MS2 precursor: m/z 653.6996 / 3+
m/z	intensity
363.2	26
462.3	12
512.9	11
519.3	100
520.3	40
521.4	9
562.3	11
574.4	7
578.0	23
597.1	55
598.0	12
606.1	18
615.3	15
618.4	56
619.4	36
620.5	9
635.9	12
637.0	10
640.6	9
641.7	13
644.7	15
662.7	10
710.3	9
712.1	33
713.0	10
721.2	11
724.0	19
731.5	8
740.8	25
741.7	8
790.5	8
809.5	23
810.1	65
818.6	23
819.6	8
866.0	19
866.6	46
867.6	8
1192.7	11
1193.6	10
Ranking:
1. EVIGDTDIAKVSIVGVGMR	99%
Precursor mass error: +13.4 ppm
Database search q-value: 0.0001
Measured neutral mass: 1958.077 Da
Order not fixed by the main ion series: E1-V2, G4-S12, G17-R19
Peak annotations:
363.2	26	y3
462.3	12	y4
512.9	11	b10-H2O(2+)
519.3	100	y5
520.3	40	y5+i
521.4	9	none
562.3	11	b11-H2O(2+)
574.4	7	none
578.0	23	y17(3+)
597.1	55	none
598.0	12	none
606.1	18	b12-H2O(2+)
615.3	15	none
618.4	56	y6
619.4	36	none
620.5	9	none
635.9	12	none
637.0	10	none
640.6	9	none
641.7	13	none
644.7	15	none
662.7	10	none
710.3	9	none
712.1	33	b14-H2O(2+)
713.0	10	none
721.2	11	b14(2+)
724.0	19	none
731.5	8	y7
740.8	25	none
741.7	8	none
790.5	8	none
809.5	23	y16(2+)
810.1	65	none
818.6	23	y8 or b17-H2O(2+)
819.6	8	none
866.0	19	y17(2+)
866.6	46	none
867.6	8	none
1192.7	11	none
1193.6	10	none

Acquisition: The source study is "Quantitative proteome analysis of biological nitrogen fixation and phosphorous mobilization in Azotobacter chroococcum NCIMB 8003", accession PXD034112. Sample details: organism: Azotobacter chroococcum; strain: NCIMB 8003; material: cells. Peptides were generated by digestion with trypsin. Acquisition details: instrument Orbitrap Fusion, fragmentation CID. Fragment masses are of low resolution, good to about 0.5 m/z.